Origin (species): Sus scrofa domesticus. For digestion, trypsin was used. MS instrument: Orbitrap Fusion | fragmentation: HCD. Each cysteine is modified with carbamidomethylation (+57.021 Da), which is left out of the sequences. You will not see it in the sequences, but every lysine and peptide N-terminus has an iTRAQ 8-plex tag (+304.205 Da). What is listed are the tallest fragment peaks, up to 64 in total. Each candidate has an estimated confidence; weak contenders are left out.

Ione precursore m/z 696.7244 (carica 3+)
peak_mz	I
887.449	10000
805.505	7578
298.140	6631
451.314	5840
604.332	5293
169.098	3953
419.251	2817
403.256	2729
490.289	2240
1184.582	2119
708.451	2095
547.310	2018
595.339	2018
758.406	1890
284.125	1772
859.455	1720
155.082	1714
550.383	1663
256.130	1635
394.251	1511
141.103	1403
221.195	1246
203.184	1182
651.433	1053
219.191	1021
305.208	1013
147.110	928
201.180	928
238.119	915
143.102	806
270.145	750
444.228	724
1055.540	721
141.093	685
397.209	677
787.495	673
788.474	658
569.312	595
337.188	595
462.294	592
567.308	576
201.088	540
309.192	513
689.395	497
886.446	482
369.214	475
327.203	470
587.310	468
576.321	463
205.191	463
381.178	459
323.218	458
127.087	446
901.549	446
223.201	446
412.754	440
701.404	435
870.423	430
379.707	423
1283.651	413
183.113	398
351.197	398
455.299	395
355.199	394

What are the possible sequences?
NAGGPGEPAEVPGTVK (0.99)

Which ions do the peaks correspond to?
* 127.09 = GP-28 internal
* 141.10 = PA-28 internal
* 155.08 = GP internal
* 169.10 = PA internal
* 201.09 = AE internal
* 238.12 = PGT-18 internal
* 256.13 = PGT internal
* 284.13 = PGE internal
* 298.14 = EPA internal
* 381.18 = PGEP internal
* 394.25 = y5-18^2+
* 397.21 = PAEV internal
* 403.26 = y5^2+
* 419.25 = b1
* 451.31 = y1
* 462.29 = a2
* 490.29 = b2
* 547.31 = b3
* 550.38 = y2
* 587.31 = b4-17
* 604.33 = b4
* 651.43 = y3
* 708.45 = y4
* 758.41 = b6
* 787.50 = y5-18
* 788.47 = y5-17
* 805.51 = y5
* 859.46 = a7
* 870.42 = b7-17
* 887.45 = b7
* 1055.54 = b9
* 1184.58 = b10
* 1283.65 = b11

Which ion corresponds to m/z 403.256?
m/z 403.256 is due to y5^2+, that is, the last 5 residues (PGTVK), charge 2+.

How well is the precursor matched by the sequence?
We calculate m/z 696.7230, so the error is +2.0 ppm.

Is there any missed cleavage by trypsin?
No site was missed.